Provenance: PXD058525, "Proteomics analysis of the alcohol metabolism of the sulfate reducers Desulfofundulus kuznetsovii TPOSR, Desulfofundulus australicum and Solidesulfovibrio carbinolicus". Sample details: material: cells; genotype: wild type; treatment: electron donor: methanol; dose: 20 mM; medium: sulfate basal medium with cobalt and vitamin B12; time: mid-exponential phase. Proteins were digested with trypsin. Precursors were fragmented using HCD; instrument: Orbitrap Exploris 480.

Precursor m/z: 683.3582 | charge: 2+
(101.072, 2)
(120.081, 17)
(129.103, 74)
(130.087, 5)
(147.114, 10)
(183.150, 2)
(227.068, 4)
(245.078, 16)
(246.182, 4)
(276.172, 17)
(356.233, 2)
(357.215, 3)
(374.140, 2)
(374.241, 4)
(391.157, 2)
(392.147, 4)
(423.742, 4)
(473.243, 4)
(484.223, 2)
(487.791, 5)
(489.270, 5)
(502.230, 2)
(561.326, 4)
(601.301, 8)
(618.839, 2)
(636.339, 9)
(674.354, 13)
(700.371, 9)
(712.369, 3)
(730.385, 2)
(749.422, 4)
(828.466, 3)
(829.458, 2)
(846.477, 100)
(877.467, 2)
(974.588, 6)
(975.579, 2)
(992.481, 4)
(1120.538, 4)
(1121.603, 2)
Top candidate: EDFKPIFDQVK 0.99
Molecular formula: C64H96N14O19
Calculated monoisotopic mass: 1364.6976 Da
Bond coverage: 10 of 10
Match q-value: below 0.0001
Protein match: Heat resistance protein YfdX1 (C3Y92_06055, A0A4P6HIE6)
Peak annotations:
* 147.114 = y1
* 246.182 = y2
* 374.241 = y3
* 489.270 = y4
* 636.339 = y5
* 749.422 = y6
* 846.477 = y7
* 423.742 = y7(2+)
* 487.791 = y8(2+)
* 561.326 = y9(2+)
* 618.839 = y10(2+)
* 245.078 = b2
* 392.147 = b3
* 730.385 = b6
* 992.481 = b8
* 1120.538 = b9
* 129.103 = y1-H2O
* 130.087 = y1-NH3
* 356.233 = y3-H2O
* 357.215 = y3-NH3
* 828.466 = y7-H2O
* 829.458 = y7-NH3
* 227.068 = b2-H2O
* 374.140 = b3-H2O
* 502.230 = b4-H2O
* 712.369 = b6-H2O
* 601.301 = b10-H2O(2+)
* 674.354 = precursor-H2O(2+)
* 276.172 = int(FK)
* 473.243 = int(PIFD)
* 700.371 = int(PIFDQV)
* 101.072 = Imm-Q
* 120.081 = Imm-F